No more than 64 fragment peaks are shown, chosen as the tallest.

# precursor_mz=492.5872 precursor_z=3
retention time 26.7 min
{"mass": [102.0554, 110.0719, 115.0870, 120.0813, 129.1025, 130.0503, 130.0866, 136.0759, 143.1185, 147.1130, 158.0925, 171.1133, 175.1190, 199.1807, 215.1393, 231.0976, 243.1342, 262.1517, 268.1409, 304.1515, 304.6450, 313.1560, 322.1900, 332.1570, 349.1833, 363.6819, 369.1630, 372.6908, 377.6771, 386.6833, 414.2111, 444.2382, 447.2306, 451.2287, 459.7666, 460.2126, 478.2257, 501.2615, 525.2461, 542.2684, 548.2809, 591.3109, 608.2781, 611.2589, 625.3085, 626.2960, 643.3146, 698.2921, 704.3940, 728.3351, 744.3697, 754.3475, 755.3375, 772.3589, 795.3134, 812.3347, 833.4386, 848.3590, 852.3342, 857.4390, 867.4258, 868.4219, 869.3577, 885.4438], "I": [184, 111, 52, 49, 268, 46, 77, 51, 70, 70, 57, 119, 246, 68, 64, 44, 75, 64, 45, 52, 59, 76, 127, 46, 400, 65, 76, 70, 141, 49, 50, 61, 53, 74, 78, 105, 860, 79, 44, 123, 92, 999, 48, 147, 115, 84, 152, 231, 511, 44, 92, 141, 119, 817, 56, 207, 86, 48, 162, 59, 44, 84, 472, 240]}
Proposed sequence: QREQTEILESSR (almost certain)
Molecular formula: C59H102N20O24; Calculated monoisotopic mass: 1474.7376 Da; Precursor error: +1.5 ppm; Source protein: Zinc finger CCCH domain-containing protein 13 (ZC3H13, Q5T200); Residues whose order the peaks leave open: Q1-E3
Ion assignments: 102.0554 is immonium E, 158.0925 is y1-NH3, 175.1190 is y1, 215.1393 is int. EI-CO, 231.0976 is int. TE, 243.1342 is int. EI, 262.1517 is y2, 268.1409 is b2-NH3, 313.1560 is b5-H2O 2+, 332.1570 is y3-NH3, 349.1833 is y3, 377.6771 is b6-H2O 2+, 386.6833 is b6 2+, 414.2111 is b3, 460.2126 is y4-H2O, 478.2257 is y4, 525.2461 is b4-NH3, 542.2684 is b4, 591.3109 is y5, 625.3085 is b5-H2O, 626.2960 is b5-NH3, 643.3146 is b5, 704.3940 is y6, 754.3475 is b6-H2O, 755.3375 is b6-NH3, 772.3589 is b6, 833.4386 is y7, 867.4258 is b7-H2O, 868.4219 is b7-NH3, 885.4438 is b7

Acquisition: Source organism: Homo sapiens. Sample details: strain: U2OS; treatment: hydroxyurea; time: 2 h; extract: His10-SUMO-2 conjugate purification (denaturing). Peptides were generated by digestion with trypsin. Fragmentation | HCD.